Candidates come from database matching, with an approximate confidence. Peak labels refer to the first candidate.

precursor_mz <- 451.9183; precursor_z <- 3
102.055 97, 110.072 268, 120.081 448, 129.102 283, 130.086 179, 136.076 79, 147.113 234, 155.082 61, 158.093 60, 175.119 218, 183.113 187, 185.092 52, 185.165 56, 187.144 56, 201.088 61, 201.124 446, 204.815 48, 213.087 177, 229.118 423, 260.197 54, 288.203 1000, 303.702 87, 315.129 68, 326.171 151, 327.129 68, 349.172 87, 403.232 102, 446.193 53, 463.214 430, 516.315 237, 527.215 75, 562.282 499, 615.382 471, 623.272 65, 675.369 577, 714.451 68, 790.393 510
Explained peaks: {"Imm-E": 102.06, "y1-NH3": 158.09, "y1": 175.12, "b2": 201.09, "y2": 288.20, "b3": 315.13, "int. PDI": 326.17, "int. NPD": 327.13, "y3": 403.23, "y4": 516.32, "b5": 527.22, "y5": 615.38, "b6-NH3": 623.27, "y6": 714.45}
ID: AENPDIVVLDIR [99%]
Modifications: none | Chemical formula: C59H100N16O20 | Theoretical neutral mass: 1352.7300 Da | Precursor error: +2.3 ppm | Intensity explained: 34% | Residues the ladder does not order: A1-E2, P4-D5

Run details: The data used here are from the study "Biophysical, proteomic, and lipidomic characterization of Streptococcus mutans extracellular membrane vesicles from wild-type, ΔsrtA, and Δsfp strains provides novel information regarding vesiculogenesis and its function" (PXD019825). Species sampled: Streptococcus mutans serotype C. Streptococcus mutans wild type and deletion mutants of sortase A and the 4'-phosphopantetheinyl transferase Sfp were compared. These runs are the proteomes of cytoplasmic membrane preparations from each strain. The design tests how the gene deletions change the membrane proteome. Recorded for this sample: material: cytoplasmic membrane; medium: Terleckyj defined medium; genotype: srtA deletion. The proteins had been digested by trypsin. Acquisition was done on Q Exactive HF.